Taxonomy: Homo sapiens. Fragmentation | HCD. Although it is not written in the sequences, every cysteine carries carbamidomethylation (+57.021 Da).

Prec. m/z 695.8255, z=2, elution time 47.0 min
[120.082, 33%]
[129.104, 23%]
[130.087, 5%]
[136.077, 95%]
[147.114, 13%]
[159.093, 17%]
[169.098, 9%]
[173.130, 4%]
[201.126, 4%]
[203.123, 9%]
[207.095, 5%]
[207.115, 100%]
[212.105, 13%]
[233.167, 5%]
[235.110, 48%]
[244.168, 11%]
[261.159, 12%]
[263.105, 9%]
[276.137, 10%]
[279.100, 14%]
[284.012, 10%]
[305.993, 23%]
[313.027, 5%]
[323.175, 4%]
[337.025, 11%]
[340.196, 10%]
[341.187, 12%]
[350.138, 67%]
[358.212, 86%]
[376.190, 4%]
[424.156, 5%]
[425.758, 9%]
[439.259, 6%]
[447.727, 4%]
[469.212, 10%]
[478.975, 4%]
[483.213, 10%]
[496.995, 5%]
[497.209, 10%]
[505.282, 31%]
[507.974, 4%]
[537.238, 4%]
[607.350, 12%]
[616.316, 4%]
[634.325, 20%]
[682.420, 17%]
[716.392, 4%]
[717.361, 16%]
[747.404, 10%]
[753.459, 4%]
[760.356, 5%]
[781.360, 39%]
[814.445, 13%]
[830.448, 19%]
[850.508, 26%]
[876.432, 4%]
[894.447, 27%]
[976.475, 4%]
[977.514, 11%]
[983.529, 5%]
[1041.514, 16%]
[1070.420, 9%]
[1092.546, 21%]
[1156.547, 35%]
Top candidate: AYDFIM[Oxidation]EFPNK
Confidence: 99%
Modified residues: oxidation on M6
Formula: C65H91N13O19S
Precursor mass error: +6.4 ppm
Share of listed intensity explained: 74%
Cleavages seen: 9 of 10
Measured neutral mass: 1389.636 Da
Ions assigned: y1+ at 147.11 | y2+ at 261.16 | y3+ at 358.21 | y4+ at 505.28 | y5+ at 634.33 | y6+ at 781.36 | y7+ at 894.45 | y7++ at 447.73 | y8+ at 1041.51 | y9+ at 1156.55 | b2+ at 235.11 | b3+ at 350.14 | b4+ at 497.21 | y1-H2O+ at 129.10 | y1-NH3+ at 130.09 | y3-NH3+ at 341.19 | y5-H2O+ at 616.32 | y6-CH4SO+ at 717.36 | y7-CH4SO+ at 830.45 | y7-H2O+ at 876.43 | y8-CH4SO+ at 977.51 | y9-CH4SO+ at 1092.55 | a2+ at 207.12 | a4+ at 469.21 | PN internal at 212.11 | DF internal at 263.11 | YD internal at 279.10 | DFI internal at 376.19 | M[Oxidation]EF internal at 424.16 | immonium F at 120.08 | immonium Y at 136.08